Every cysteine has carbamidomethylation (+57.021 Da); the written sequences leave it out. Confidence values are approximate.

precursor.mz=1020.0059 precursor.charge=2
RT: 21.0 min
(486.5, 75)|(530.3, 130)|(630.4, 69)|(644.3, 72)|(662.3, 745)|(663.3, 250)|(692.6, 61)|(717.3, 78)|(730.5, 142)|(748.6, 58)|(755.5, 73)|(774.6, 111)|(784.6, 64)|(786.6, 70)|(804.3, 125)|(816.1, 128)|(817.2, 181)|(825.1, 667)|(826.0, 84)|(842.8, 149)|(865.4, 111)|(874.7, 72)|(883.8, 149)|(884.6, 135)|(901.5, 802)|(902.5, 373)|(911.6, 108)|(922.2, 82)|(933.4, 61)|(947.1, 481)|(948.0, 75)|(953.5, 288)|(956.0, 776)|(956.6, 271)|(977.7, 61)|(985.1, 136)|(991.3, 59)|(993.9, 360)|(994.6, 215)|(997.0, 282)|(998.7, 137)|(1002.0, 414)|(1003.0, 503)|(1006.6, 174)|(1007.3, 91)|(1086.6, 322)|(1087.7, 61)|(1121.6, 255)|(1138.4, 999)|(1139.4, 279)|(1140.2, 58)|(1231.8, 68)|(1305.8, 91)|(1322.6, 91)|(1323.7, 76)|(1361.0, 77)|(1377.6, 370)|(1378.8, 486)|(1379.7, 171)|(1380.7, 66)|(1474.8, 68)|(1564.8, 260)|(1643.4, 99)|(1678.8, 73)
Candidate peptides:
  AFGDRDYKANPSGGQLSQK, confident, 98%
PTMs: none | Error: +5.1 ppm | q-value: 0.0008 | Organism: Trypanosoma brucei
Assignments:
(486.5, 75) [n/a]|(530.3, 130) [b5-NH3]|(630.4, 69) [n/a]|(644.3, 72) [b6-H2O]|(662.3, 745) [b6]|(663.3, 250) [b6 isotope]|(692.6, 61) [n/a]|(717.3, 78) [y7]|(730.5, 142) [n/a]|(748.6, 58) [n/a]|(755.5, 73) [n/a]|(774.6, 111) [n/a]|(784.6, 64) [n/a]|(786.6, 70) [y8-H2O]|(804.3, 125) [n/a]|(816.1, 128) [y15-H2O²⁺]|(817.2, 181) [n/a]|(825.1, 667) [y15²⁺]|(826.0, 84) [n/a]|(842.8, 149) [n/a]|(865.4, 111) [n/a]|(874.7, 72) [n/a]|(883.8, 149) [n/a]|(884.6, 135) [n/a]|(901.5, 802) [y9]|(902.5, 373) [y9 isotope]|(911.6, 108) [n/a]|(922.2, 82) [n/a]|(933.4, 61) [n/a]|(947.1, 481) [b18²⁺]|(948.0, 75) [n/a]|(953.5, 288) [b8]|(956.0, 776) [n/a]|(956.6, 271) [n/a]|(977.7, 61) [n/a]|(985.1, 136) [n/a]|(991.3, 59) [n/a]|(993.9, 360) [n/a]|(994.6, 215) [n/a]|(997.0, 282) [n/a]|(998.7, 137) [n/a]|(1002.0, 414) [n/a]|(1003.0, 503) [n/a]|(1006.6, 174) [b9-H2O]|(1007.3, 91) [n/a]|(1086.6, 322) [y11]|(1087.7, 61) [y11 isotope]|(1121.6, 255) [n/a]|(1138.4, 999) [b10]|(1139.4, 279) [b10 isotope]|(1140.2, 58) [n/a]|(1231.8, 68) [n/a]|(1305.8, 91) [n/a]|(1322.6, 91) [b12]|(1323.7, 76) [b12 isotope]|(1361.0, 77) [n/a]|(1377.6, 370) [y13]|(1378.8, 486) [n/a]|(1379.7, 171) [n/a]|(1380.7, 66) [n/a]|(1474.8, 68) [y14-H2O]|(1564.8, 260) [b15]|(1643.4, 99) [n/a]|(1678.8, 73) [n/a]

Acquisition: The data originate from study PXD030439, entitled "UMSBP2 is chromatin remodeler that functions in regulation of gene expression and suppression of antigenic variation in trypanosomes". Organism(s): Trypanosoma brucei. The study examines whether the Trypanosoma brucei zinc-finger protein UMSBP2 acts as a chromatin remodeler. Proteins binding UMSBP2 were captured from cell lysate on an affinity column carrying UMSBP2, eluted with high salt, separated by SDS-PAGE, and gel bands were identified by LC-MS/MS. Sample conditions: material: cell lysate; treatment: affinity pull-down with TbUMSBP2 bait; extract: high-salt eluate, SDS-PAGE gel band, tryptic digest. Proteolytic enzyme: trypsin. These are CID spectra acquired on LTQ Orbitrap. The fragment scans are low resolution (about ±0.5 m/z).